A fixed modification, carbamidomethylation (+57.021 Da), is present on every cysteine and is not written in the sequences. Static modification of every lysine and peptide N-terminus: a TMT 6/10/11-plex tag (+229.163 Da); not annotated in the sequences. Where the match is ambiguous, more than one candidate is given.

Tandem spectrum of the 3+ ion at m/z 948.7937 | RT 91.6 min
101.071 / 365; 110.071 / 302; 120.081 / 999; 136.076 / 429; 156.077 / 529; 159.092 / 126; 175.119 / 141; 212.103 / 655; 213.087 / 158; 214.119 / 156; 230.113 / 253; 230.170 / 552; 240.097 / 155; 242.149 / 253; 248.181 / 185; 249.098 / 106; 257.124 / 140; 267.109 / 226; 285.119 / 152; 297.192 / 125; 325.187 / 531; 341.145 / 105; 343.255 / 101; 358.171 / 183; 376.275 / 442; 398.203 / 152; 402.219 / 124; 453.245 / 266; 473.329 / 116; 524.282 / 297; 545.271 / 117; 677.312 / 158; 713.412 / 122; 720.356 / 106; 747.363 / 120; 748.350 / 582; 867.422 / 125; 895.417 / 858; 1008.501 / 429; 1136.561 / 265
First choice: GDMGSAFIQTQQLYAATADTFLEH 0.90
Mods: only the fixed ones
Share of listed intensity explained: 71%
Backbone bonds with an ion: 10 of 23
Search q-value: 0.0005
Protein: Pyruvate kinase (PKM, A0A669EHI4)
Location: 71-94
Species: Oreochromis niloticus
Termini: one end was not made by the enzyme
Ions assigned: imm(Q) at 101.07, imm(H) at 110.07, imm(F) at 120.08, imm(Y) at 136.08, y1 at 156.08, int. QT-H2O at 212.10, int. QT at 230.11, intact tag at 230.17, int. IQ at 242.15, int. QQ at 257.12, y2-H2O at 267.11, y2 at 285.12, int. QTQ at 358.17, y3 at 398.20, b2 at 402.22, y4 at 545.27, b5 at 677.31, a6 at 720.36, b6 at 748.35, a7 at 867.42, b7 at 895.42, b8 at 1008.50, b9 at 1136.56

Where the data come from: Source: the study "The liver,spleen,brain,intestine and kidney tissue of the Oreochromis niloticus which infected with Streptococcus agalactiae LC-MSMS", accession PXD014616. The sample originates from Oreochromis niloticus niloticus. The sample: fraction: 10. Proteins were subjected to digestion with trypsin. Spectra were acquired by HCD fragmentation; the instrument was Q Exactive.